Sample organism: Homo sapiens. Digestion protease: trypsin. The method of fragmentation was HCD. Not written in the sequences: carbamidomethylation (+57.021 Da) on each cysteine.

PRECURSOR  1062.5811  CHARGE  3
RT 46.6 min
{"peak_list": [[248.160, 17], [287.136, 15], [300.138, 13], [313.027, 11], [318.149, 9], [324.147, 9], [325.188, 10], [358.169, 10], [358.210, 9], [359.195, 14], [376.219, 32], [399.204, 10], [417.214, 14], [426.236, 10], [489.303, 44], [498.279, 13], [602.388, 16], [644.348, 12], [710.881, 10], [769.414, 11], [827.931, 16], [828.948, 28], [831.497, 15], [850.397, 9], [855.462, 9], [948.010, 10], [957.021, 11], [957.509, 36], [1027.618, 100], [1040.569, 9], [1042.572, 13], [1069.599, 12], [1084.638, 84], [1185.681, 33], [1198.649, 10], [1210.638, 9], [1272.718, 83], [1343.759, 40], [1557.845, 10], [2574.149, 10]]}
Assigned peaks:
248.160  y(2) +TK
376.219  y(3) +Q
489.303  y(4) +I
602.388  y(5) +I
831.497  y(7) +TQ
1027.618  y(9) +PV
1084.638  y(10) +G
1185.681  y(11) +T
1272.718  y(12) +S
1343.759  y(13) +A
318.149  b(3) +VMS
417.214  b(4) +V
644.348  b(6) +VQ
1069.599  b(10)
828.948  b(16)++
957.021  b(19)++ +GQA
358.210  y(3)-H2O
359.195  y(3)-NH3
300.138  b(3)-H2O
399.204  b(4)-H2O
498.279  b(5)-H2O
769.414  b(15)-H2O++
948.010  b(19)-H2O++
287.136  TGQ internal
325.188  PVQ internal
426.236  PVQT internal
Best match: VMSVVQTKPVQTSAVTGQASTGPVTQIIQTK via the M+1 peak [90%]
Modified residues: none
Monoisotopic mass: 3183.7173 Da
Intensity explained: 80%
Cleavages seen: 15 of 30
From protein: Host cell factor 1 (HCFC1, P51610)
Position in protein: 683-713
Taxon: Homo sapiens
Neutral mass: 3184.721 Da (M+1 peak)
Residues whose order the peaks leave open: V1-S3, V5-Q6, T7-V10, Q11-T16, G17-Q18, P23-V24, T25-Q26, T30-K31